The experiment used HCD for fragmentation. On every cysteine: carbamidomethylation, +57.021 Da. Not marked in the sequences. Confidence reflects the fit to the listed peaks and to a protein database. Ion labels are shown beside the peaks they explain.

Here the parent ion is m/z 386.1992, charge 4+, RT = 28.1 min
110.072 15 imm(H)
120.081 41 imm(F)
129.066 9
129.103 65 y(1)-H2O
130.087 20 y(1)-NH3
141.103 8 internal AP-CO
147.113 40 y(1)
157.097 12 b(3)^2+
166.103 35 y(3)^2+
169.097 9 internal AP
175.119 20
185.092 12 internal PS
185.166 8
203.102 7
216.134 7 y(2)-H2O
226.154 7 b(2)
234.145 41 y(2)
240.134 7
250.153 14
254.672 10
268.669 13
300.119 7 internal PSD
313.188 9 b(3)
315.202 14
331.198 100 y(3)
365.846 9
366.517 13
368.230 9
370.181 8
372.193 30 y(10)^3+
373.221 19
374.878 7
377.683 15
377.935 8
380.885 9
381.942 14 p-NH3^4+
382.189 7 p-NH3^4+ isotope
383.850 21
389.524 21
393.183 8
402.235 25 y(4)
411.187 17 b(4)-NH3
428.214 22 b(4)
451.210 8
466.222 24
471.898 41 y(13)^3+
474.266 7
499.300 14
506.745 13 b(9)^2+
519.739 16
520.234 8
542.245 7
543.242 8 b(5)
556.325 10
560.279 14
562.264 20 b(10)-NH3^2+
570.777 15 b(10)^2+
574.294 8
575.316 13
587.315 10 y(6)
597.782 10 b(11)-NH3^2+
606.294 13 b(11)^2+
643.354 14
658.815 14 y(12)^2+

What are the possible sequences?
* KPSDDKHFGQAPSK, probability 99%